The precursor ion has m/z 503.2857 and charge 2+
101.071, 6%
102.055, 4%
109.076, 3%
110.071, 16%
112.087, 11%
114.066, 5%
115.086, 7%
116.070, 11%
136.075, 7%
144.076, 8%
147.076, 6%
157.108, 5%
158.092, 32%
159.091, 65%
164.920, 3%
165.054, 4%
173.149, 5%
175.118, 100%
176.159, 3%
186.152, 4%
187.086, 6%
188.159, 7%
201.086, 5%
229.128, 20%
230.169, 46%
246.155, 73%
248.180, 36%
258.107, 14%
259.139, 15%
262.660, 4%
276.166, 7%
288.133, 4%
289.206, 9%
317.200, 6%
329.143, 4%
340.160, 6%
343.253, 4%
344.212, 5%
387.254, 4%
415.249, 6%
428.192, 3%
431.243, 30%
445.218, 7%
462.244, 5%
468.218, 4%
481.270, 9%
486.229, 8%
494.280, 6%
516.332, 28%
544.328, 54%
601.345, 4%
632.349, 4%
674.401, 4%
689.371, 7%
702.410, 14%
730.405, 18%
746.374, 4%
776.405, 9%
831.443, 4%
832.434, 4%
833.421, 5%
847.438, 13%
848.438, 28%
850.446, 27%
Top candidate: (tmt)-SGGLWTR
Estimated confidence: 0.99
Modifications: a TMT 6/10/11-plex tag on the N-terminus | Molecular formula: C42[13C]4H73N12[15N]O12 | Precursor error: -3.7 ppm | Intensity explained: 53% | Backbone bonds with an ion: 6 of 6 | From protein: Nuclear cap-binding protein subunit 3 (Ncbp3, Q8BZR9) | Protein positions: 537-543 | Order not fixed by the main ion series: none
Assigned peaks:
y1+ +R	175.12
y2+ +T	276.17
y3+ +W	462.24
y5+ +GL	632.35
y6+ +G	689.37
b1+ +(tmt)-S	317.20
b3+ +GG	431.24
b4+ +L	544.33
b5+ +W	730.41
y1-H2O+	157.11
y1-NH3+	158.09
y2-NH3+	259.14
y3-NH3+	445.22
a1+	289.21
a4+	516.33
a5+	702.41
p-H2O++	494.28
internal WT	288.13
imm R-NH3	112.09
imm W	159.09
intact tag	230.17

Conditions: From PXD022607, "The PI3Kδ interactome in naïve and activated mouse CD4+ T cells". The biological material was derived from Mus musculus. The sample: material: CD4+ T cell blasts; extract: streptavidin affinity purification; mixed: p110δ-AviTag vs control pull-down, unstimulated vs TCR-stimulated. Protease: trypsin. The measurements used Q Exactive Plus as the mass spectrometer and HCD for fragmentation.